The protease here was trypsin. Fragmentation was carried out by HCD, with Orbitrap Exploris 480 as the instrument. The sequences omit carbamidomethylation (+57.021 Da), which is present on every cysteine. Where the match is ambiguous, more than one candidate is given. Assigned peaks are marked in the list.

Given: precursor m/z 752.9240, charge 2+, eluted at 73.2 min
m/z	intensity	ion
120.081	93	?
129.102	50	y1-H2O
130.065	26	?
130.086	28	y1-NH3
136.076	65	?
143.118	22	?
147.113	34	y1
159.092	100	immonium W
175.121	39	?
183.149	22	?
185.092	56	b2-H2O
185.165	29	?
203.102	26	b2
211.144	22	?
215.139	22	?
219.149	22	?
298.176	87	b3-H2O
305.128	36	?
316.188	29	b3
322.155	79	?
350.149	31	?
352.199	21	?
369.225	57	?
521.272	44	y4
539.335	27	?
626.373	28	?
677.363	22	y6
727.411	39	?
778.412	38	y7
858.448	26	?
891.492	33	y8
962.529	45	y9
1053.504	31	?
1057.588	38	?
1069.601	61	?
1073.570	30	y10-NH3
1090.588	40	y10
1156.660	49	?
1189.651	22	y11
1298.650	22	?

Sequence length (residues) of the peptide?
Residues: 14.

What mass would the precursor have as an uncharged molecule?
A neutral mass of 1503.833 Da follows from (m/z − 1.00728) × 2.

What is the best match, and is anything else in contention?
* TTLVQALTGVWTSK	secure
Likely co-fragmented peptide: ASWFAVHILASDVMTSGIPPR (3+), giving 369.225 [y3]; 727.411 [y7]; 858.448 [y8]; 1298.650 [b12]